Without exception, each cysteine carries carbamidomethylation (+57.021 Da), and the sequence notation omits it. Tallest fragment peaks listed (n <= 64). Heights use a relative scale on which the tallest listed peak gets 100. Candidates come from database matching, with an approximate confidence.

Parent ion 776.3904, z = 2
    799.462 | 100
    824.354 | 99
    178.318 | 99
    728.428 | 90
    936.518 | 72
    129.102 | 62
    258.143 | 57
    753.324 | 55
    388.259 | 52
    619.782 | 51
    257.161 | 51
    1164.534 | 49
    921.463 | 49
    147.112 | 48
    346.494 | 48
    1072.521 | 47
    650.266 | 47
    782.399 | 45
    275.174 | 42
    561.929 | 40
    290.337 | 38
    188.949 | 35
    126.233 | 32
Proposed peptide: SDDGGALHAPGSVIQK
Match probability: 90%
Mass error: -1.7 ppm
Cleavages seen: 6 of 15
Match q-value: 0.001
Order not fixed by the main ion series: S1-L7, P10-V13
Fragment annotation: 147.112 y1+, 275.174 y2+, 388.259 y3+, 728.428 y7+, 799.462 y8+, 936.518 y9+, 753.324 b8+, 824.354 b9+, 1164.534 b13+, 129.102 y1-H2O+, 257.161 y2-H2O+, 258.143 y2-NH3+

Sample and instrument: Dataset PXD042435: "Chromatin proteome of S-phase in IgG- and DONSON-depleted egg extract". Biological source: Xenopus laevis. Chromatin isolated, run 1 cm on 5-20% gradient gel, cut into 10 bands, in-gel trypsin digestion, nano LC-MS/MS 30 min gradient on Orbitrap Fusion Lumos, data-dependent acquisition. Sample details: material: egg extract replicating chromatin; fraction: band 06. Protease for the digest: trypsin. Instrument for these spectra: Orbitrap Fusion Lumos.